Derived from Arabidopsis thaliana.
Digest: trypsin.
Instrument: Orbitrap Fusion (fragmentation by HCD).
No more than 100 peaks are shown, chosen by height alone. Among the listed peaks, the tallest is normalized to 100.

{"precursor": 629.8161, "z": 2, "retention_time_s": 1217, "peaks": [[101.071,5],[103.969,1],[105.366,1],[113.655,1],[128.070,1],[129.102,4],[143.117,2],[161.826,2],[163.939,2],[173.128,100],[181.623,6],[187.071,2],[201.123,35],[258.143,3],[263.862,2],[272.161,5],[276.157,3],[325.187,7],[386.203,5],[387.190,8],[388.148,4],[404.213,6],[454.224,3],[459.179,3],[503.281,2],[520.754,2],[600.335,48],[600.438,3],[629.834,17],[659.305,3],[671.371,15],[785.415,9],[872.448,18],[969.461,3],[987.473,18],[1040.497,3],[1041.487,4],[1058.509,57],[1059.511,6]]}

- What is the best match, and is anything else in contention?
    TVADSNAPVQEK, 99%

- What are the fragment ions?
  276.157 = y2 | 404.213 = y3 | 503.281 = y4 | 600.335 = y5 | 671.371 = y6 | 785.415 = y7 | 872.448 = y8 | 987.473 = y9 | 1058.509 = y10 | 201.123 = b2 | 272.161 = b3 | 387.190 = b4 | 659.305 = b7 | 129.102 = y1-H2O | 258.143 = y2-H2O | 386.203 = y3-H2O | 969.461 = y9-H2O | 1040.497 = y10-H2O | 1041.487 = y10-NH3 | 520.754 = y10-H2O 2+ | 173.128 = a2 | 187.071 = int AD | 325.187 = int PVQ | 388.148 = int ADSN | 101.071 = imm(Q) | 1059.511 = y10 isotope

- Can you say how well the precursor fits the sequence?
  A theoretical m/z of 629.8173 puts the error at -1.9 ppm.

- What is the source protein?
  Protein MOR1 (MOR1, Q94FN2), residues 61 to 72; the same sequence is also encoded elsewhere (other genes: 2).